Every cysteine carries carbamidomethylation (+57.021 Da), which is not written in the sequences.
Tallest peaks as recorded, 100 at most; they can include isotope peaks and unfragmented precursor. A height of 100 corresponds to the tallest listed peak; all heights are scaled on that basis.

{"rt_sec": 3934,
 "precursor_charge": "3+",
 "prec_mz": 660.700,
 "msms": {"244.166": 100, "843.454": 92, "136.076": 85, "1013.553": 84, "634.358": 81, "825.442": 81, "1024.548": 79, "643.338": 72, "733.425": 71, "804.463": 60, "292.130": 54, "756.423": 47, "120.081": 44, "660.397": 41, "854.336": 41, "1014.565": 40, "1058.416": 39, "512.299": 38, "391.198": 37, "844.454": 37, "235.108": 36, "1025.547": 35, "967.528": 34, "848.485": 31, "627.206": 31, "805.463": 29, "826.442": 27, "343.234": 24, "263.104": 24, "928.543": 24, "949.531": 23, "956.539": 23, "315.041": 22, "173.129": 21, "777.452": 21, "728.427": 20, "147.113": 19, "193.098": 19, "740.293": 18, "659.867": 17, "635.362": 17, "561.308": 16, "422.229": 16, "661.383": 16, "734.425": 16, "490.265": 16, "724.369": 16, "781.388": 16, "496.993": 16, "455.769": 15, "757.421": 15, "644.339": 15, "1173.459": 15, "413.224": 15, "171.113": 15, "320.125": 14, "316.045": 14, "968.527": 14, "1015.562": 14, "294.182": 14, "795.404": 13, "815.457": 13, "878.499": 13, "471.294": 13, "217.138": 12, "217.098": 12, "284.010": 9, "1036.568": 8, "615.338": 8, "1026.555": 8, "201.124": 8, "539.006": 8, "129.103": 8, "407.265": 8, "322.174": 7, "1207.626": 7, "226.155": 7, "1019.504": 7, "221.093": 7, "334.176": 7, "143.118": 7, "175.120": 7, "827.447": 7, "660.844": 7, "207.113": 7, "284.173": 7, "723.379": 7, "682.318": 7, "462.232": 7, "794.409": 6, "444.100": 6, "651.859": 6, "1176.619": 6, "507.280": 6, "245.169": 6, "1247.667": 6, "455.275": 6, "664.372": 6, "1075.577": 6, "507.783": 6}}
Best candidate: RIGQGMLSIGYAVYQVPK - firm, 99%
Modified residues: none
Elemental formula: C90H146N24O24S
Bonds covered: 14 of 17
Protein match: Calpain-8 (CAPN8, A6NHC0)
Residues: 423-440
Taxon: Homo sapiens
Peak identities:
129.103	y1-H2O
136.076	Y immonium
143.118	IG-CO internal
147.113	y1
171.113	IG internal
173.129	LS-CO internal
193.098	GY-CO internal
201.124	LS internal
207.113	YA-CO internal
221.093	GY internal
226.155	y2-H2O
235.108	YA internal
244.166	y2
245.169	y2 isotope
292.130	YQ internal
322.174	b6++
334.176	IGY internal
343.234	y3
391.198	VYQ internal
413.224	b8-H2O++
422.229	b8++
455.275	b4
462.232	AVYQ internal
471.294	y4
490.265	VYQV internal
507.280	b10++
507.783	b10++ isotope
512.299	b5
615.338	b12-H2O++
634.358	y5
635.362	y5 isotope
643.338	b6
644.339	b6 isotope
728.427	a7
733.425	y6
734.425	y6 isotope
756.423	b7
757.421	b7 isotope
804.463	y7
805.463	y7 isotope
815.457	a8
825.442	b8-H2O
826.442	b8-H2O isotope
827.447	b8-H2O 2nd isotope
843.454	b8
844.454	b8 isotope
928.543	a9
956.539	b9
967.528	y8
968.527	y8 isotope
1013.553	b10
1014.565	b10 isotope
1015.562	b10 2nd isotope
1024.548	y9
1025.547	y9 isotope
1026.555	y9 2nd isotope
1176.619	b11
1207.626	y11-NH3
1247.667	b12

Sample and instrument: Biological source: Homo sapiens. The sample was digested using trypsin. The fragmentation method was HCD.